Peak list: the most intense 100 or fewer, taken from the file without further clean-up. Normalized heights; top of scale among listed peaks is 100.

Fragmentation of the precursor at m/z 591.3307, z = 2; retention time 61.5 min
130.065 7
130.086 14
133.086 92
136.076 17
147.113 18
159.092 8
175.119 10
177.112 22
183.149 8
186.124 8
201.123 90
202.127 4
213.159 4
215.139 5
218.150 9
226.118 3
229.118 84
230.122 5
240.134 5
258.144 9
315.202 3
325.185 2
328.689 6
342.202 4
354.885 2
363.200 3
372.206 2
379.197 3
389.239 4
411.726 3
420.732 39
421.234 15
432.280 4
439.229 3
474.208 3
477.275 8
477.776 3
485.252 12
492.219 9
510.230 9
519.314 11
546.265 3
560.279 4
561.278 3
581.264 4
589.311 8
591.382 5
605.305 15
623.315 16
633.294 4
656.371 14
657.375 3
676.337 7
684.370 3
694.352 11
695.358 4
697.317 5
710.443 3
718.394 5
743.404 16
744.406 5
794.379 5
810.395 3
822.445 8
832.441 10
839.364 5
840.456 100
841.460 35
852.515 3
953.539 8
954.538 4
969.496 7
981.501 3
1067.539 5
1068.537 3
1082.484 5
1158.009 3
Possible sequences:
- DLLPSHSTIAK	secure
Molecular formula: C52H88N14O17 | Theoretical neutral mass: 1180.6452 Da | Precursor mass error: +1.4 ppm | Share of listed intensity explained: 60% | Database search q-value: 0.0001 | From protein: Methylcrotonoyl-CoA carboxylase subunit alpha, mitochondrial (Mccc1, Q99MR8) | Location: 491-501 | Protein's organism: Mus musculus | Measured neutral mass: 1180.647 Da
Peak identities: y8+ 840.456, a2+ 201.123, b2+ 229.118, y8++ 420.732, y8+ M+1 841.460, y1+ 147.113, internal PSHSTI 623.315, y7+ 743.404, y8++ M+1 421.234, y1-NH3+ 130.086, y6+ 656.371, y5+ 519.314, y2+ 218.150, internal PSHST 510.230, y9++ 477.275, y8-H2O+ 822.445, y9+ 953.539, y6++ 328.689, b2+ M+1 230.122, y7+ M+1 744.406, internal TI 215.139, y4+ 432.280, b3+ 342.202, a2+ M+1 202.127, y9+ M+1 954.538, y9++ M+1 477.776, y8-H2O++ 411.726, y7-H2O++ 363.200, internal HSTI 439.229, y6+ M+1 657.375, y7++ 372.206

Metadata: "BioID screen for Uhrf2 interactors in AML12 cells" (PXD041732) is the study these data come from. Biological source: Mus musculus. Conditions of this sample: strain: AML12; material: hepatocyte cell line cells; genotype: doxycycline-inducible Uhrf2-BioID; treatment: doxycycline + MG-132; dose: doxycycline 10 ug/ml, MG-132 5 uM; medium: DMEM, 10% FBS, 1% penicillin/streptomycin, 50 uM biotin; extract: streptavidin pull-down of biotinylated proteins. The protease here was trypsin. Mass spectrometer: Q Exactive HF.